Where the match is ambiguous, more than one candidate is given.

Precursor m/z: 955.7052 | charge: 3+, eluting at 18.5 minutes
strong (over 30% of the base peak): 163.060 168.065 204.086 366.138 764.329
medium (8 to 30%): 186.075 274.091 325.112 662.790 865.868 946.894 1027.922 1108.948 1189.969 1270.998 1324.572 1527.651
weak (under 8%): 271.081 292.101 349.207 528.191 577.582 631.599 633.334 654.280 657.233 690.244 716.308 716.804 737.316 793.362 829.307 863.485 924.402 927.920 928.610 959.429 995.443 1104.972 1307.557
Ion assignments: 349.207 is y3, 633.334 is y5, 793.362 is y6, 924.402 is y7, 995.443 is y8, 829.307 is b8, 168.065 is HexNAc-2H2O, 186.075 is HexNAc-H2O, 204.086 is HexNAc, 366.138 is HexHexNAc, 528.191 is Hex2HexNAc, 577.582 is Y2+++, 631.599 is Y3+++, 662.790 is Y0++, 764.329 is Y1++, 865.868 is Y2++, 946.894 is Y3++, 1027.922 is Y4++, 1108.948 is Y5++, 1324.572 is Y0, 1527.651 is Y1
Top candidate: NGSAAMC(+57.02)HFTTK carrying about 1541 Da of N-glycan of unsettled composition, probability 90%

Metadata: The protein sample was treated with trypsin for digestion. Note that fragmentation was by HCD.